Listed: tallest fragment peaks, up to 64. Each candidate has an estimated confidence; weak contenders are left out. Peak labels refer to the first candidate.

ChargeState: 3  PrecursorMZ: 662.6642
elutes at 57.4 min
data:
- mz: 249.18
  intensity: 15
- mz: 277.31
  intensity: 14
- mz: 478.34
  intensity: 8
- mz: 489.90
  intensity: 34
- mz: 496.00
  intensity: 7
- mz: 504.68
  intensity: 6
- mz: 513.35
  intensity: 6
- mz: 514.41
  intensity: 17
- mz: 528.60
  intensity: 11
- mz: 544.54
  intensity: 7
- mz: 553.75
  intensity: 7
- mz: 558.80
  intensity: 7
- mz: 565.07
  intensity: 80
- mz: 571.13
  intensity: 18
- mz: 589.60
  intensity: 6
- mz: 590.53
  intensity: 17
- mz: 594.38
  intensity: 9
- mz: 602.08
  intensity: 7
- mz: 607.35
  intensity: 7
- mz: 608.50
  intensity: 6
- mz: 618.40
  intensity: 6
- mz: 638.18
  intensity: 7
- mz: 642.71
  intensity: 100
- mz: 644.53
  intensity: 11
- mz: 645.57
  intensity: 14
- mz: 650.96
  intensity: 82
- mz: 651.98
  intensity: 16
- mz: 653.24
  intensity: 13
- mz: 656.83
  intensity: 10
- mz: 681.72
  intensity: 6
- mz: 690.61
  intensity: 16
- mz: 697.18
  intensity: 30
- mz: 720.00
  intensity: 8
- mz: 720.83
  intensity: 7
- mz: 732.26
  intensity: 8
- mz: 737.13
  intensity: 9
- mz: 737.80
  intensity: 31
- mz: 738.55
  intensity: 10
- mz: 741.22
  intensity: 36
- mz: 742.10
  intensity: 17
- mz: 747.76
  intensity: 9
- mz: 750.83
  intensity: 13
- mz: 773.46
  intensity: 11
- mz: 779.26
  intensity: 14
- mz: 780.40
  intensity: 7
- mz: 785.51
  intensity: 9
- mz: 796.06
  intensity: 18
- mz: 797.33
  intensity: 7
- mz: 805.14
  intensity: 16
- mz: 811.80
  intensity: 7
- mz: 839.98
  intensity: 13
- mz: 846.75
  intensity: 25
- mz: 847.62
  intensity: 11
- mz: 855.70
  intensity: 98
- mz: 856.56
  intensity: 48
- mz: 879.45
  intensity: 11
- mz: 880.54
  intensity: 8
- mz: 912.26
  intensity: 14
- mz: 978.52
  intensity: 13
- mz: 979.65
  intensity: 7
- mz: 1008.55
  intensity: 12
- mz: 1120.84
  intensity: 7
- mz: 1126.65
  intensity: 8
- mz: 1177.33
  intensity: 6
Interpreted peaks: 249.18 a2; 277.31 b2; 478.34 a4; 489.90 y7++; 504.68 b9++; 594.38 y4; 607.35 b5; 618.40 y9++; 656.83 parent-H2O+++; 690.61 y11++; 697.18 b12++; 741.22 y12++; 796.06 y13-H2O++; 805.14 y13++; 855.70 y14++; 879.45 b8; 880.54 b8 isotope; 912.26 y15++; 978.52 y7; 979.65 y7 isotope; 1008.55 b9
What it could be:
- YLTQTSGKEPTWNFWK - almost certain, 99%
Share of listed intensity explained: 35%
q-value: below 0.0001
Protein match: Glutathione peroxidase (Gpx7, A0A8I6ARN0)
Protein positions: 130-145
Observed mass: 1984.971 Da
Residues the ladder does not order: S6-G7, P10-W12, N13-K16

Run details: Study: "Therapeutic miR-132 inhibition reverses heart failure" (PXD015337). Source species: Rattus norvegicus. Conditions of this sample: material: neonatal rat cardiomyocytes, membrane protein fraction. The peptides result from digestion with trypsin. Acquisition was done on Orbitrap Fusion Lumos. Fragment masses are of low resolution, good to about 0.5 m/z.